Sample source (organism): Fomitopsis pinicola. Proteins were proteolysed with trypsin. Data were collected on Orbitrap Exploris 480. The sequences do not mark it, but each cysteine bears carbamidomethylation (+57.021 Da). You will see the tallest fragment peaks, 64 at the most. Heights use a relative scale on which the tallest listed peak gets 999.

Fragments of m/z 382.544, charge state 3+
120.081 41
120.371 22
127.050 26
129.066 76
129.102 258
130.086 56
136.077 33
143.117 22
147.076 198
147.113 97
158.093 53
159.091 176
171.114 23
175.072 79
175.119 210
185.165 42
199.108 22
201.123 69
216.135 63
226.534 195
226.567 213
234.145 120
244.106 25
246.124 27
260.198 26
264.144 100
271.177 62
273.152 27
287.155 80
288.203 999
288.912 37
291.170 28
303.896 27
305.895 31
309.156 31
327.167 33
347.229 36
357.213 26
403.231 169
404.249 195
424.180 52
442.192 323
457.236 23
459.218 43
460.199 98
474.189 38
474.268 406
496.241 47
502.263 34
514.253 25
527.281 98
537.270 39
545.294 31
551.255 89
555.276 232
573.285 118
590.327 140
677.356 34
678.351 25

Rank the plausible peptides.
ESKDIVADIR 99%

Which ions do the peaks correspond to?
- internal VA-28, 143.117
- y1-17, 158.093
- internal VA, 171.114
- y1, 175.119
- internal SK, 216.135
- y2-17, 271.177
- y2, 288.203
- b3-18, 327.167
- internal KDI, 357.213
- y3, 403.231
- b4-18, 442.192
- y4-17, 457.236
- b4, 460.199
- y4, 474.268
- a5, 545.294
- b5-18, 555.276
- b5, 573.285

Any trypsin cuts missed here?
Missed sites: 1, after K3.

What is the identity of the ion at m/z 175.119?
The ion y1 gives the peak at m/z 175.119; it corresponds to the last residue (R), charge 1+.

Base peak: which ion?
The ion y2 gives the peak at m/z 288.203; it corresponds to the last 2 residues (IR), charge 1+.

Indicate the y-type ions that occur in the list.
y1, y2, y3 and y4.